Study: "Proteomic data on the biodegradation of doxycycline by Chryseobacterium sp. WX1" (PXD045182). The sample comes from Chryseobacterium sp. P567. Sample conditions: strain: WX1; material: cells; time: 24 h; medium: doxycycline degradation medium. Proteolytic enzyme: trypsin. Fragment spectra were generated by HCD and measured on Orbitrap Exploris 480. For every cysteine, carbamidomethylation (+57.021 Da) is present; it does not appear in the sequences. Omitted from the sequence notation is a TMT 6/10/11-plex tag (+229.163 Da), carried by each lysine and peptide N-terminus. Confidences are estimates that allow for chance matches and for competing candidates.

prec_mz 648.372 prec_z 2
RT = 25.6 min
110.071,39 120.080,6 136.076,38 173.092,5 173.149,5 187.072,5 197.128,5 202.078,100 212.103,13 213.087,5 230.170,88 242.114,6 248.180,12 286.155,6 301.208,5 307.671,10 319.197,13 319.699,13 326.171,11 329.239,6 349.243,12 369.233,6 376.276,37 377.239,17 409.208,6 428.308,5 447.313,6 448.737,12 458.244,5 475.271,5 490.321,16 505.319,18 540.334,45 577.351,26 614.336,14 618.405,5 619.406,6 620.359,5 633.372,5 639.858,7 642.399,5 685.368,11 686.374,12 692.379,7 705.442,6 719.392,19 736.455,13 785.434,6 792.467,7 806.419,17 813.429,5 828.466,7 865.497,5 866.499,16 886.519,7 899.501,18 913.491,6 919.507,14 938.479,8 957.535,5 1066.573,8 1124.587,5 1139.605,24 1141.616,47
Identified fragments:
376.276 → y1
577.351 → y3
692.379 → y4
919.507 → y6
377.239 → b1
490.321 → b2
719.392 → b4
806.419 → b5
349.243 → a1
639.858 → prec-17^2
120.080 → imm. F
230.170 → whole tag
Best hit: FLNDSNK
How sure: 0.99
Close rivals: nothing close
Modified residues: only the fixed ones | Chemical formula: C52[13C]8H96N12[15N]2O17 | Monoisotopic mass: 1294.7287 Da | Share of listed intensity explained: 29% | Cleavages seen: 6 of 6 | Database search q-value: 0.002 | Neutral mass: 1294.729 Da | Termini: one end was not made by the enzyme | Order not shown by the fragments: none